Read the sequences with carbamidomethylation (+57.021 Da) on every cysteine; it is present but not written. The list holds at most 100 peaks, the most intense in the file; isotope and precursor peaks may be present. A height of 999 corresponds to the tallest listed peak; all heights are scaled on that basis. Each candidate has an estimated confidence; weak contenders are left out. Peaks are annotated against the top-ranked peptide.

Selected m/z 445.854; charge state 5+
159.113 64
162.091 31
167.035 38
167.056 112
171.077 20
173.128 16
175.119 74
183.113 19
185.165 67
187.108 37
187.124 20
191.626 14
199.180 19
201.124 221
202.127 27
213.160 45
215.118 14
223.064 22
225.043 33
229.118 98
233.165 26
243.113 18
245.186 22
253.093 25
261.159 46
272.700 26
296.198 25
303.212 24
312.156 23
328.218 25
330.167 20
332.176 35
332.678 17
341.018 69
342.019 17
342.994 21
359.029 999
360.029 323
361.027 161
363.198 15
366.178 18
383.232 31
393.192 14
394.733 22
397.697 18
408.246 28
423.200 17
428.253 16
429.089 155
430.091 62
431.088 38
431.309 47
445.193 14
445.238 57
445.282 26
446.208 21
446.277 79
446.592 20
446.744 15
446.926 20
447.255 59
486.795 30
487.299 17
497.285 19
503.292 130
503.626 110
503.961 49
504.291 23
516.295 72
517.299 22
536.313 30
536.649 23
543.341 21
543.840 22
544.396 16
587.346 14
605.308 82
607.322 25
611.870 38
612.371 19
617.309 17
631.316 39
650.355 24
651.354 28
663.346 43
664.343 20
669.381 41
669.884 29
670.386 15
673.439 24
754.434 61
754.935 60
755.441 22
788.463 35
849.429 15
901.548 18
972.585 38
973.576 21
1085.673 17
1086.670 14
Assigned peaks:
175.119 → y1
303.212 → y2
431.309 → y3
544.396 → y4
272.700 → y4 2+
673.439 → y5
788.463 → y6
394.733 → y6 2+
901.548 → y7
972.585 → y8
486.795 → y8 2+
1085.673 → y9
543.341 → y9 2+
611.870 → y10 2+
408.246 → y10 3+
669.381 → y11 2+
754.434 → y13 2+
503.292 → y13 3+
536.313 → y14 3+
213.160 → b2
328.218 → y5-H2O 2+
383.232 → b4-H2O
185.165 → a2
366.178 → internal-IDH
423.200 → internal-GIDH
487.299 → y8 2+ 13C
503.626 → y13 3+ 13C
503.961 → y13 3+ 13C2
504.291 → y13 3+ 13C3
536.649 → y14 3+ 13C
543.840 → y9 2+ 13C
612.371 → y10 2+ 13C
669.884 → y11 2+ 13C
670.386 → y11 2+ 13C2
754.935 → y13 2+ 13C
755.441 → y13 2+ 13C2
1086.670 → y9 13C
Best match: VISTMSVGIDHLALDEIKKR
Posterior probability: 99%
Elemental formula: C97H169N27O30S | Calculated monoisotopic mass: 2224.2249 Da | Measured neutral mass: 2224.234 Da

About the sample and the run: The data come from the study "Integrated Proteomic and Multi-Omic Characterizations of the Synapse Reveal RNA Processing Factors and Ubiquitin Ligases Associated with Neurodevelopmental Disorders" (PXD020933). Species in the dataset: Homo sapiens and Mus musculus. The sample: strain: hiPSC-derived induced neurons; material: induced neurons; time: 3 weeks; extract: postsynaptic density fraction. Cleaved with trypsin. The mass spectrometer used was Q Exactive, with HCD as the fragmentation method.